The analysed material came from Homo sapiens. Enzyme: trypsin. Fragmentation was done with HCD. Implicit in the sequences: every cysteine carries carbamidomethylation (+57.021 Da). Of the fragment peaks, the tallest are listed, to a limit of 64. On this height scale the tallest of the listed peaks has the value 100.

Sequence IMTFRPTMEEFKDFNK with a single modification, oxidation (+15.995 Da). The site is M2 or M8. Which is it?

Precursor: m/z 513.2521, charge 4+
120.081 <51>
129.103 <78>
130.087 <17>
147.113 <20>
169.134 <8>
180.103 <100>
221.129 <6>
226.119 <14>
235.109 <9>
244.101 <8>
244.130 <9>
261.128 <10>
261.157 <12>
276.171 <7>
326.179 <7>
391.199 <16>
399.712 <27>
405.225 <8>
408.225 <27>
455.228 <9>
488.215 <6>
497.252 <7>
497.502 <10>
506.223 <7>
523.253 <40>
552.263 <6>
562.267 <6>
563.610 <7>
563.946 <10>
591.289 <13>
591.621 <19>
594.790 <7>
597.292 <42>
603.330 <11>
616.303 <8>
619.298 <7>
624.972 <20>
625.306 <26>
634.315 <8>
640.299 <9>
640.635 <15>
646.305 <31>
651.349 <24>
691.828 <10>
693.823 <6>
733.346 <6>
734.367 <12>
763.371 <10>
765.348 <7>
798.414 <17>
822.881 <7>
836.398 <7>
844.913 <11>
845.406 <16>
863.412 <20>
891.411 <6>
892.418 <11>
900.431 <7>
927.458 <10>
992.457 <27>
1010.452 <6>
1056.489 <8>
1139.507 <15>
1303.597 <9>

Position of the modification: M2. Written out: IM[Oxidation]TFRPTMEEFKDFNK. Ion(s) b2 at 261.128, y13³⁺ at 563.610 and y13²⁺ at 844.913: match for M2, no match for M8.

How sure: 98%
Interpreted peaks: 147.113 (y1), 261.157 (y2), 408.225 (y3), 523.253 (y4), 651.349 (y5), 326.179 (y5²⁺), 798.414 (y6), 399.712 (y6²⁺), 927.458 (y7), 844.913 (y13²⁺), 563.610 (y13³⁺), 646.305 (y15³⁺), 261.128 (b2), 562.267 (b9²⁺), 129.103 (y1-H2O), 130.087 (y1-NH3), 244.130 (y2-NH3), 391.199 (y3-NH3), 506.223 (y4-NH3), 455.228 (y7-H2O²⁺), 836.398 (y13-NH3²⁺), 497.252 (p-CH4SO⁴⁺), 276.171 (internal-FK), 405.225 (internal-TFR), 552.263 (internal-M[Oxidation]TFR), 120.081 (imm F), 497.502 (p-CH4SO⁴⁺ 13C), 563.946 (y13³⁺ 13C)